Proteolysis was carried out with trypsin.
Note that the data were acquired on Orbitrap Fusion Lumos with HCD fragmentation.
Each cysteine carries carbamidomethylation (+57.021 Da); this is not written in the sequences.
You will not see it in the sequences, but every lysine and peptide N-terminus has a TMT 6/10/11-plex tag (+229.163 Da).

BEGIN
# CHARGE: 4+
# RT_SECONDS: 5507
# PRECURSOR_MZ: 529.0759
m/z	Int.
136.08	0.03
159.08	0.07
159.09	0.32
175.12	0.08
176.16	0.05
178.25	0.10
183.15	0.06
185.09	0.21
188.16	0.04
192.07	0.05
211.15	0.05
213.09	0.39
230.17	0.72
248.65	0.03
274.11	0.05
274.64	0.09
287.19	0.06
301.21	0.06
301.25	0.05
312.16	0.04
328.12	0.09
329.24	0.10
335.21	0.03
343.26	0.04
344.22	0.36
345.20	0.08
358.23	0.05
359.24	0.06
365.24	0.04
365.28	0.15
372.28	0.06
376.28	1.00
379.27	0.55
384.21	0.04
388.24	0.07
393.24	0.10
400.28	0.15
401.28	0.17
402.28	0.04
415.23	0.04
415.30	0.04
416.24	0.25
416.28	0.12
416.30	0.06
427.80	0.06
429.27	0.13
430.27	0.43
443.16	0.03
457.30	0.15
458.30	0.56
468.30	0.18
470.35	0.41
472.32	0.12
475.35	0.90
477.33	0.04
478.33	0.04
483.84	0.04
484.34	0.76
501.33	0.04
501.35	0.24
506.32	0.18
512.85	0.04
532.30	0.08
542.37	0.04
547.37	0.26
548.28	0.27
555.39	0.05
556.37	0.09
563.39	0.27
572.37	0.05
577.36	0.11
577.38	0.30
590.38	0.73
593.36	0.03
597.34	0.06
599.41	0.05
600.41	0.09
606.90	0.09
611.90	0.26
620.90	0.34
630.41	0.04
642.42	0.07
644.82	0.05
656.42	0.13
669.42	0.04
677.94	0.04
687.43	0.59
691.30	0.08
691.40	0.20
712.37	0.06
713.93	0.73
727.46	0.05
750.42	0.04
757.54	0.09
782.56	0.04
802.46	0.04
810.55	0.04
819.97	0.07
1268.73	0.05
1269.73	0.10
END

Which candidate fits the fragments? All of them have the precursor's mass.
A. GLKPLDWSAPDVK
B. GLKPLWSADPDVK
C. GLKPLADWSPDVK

Answer B: GLKPLWSADPDVK.

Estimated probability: 99%
Interpreted peaks: y1 376.28, y2 475.35, b5^2+ 484.34, b9^2+ 713.93, y3 590.38, tag ion 230.17, y4 687.43, b3^2+ 379.27, internal-DP 213.09, y4^2+ 344.22, b7^2+ 620.90, imm(W) 159.09, b6^2+ 577.38, b7-H2O^2+ 611.90, internal-DP-CO 185.09, b2 400.28, b8^2+ 656.42, b3 757.54, internal-DPD 328.12, internal-SA 159.08, b11^2+ 819.97, a2 372.28, b1 287.19, b4^2+ 427.80, internal-PL-CO 183.15, y3-H2O 572.37, internal-SAD 274.11, internal-PL 211.15, y4-H2O 669.42, internal-PDV 312.16, y5 802.46, y4-H2O^2+ 335.21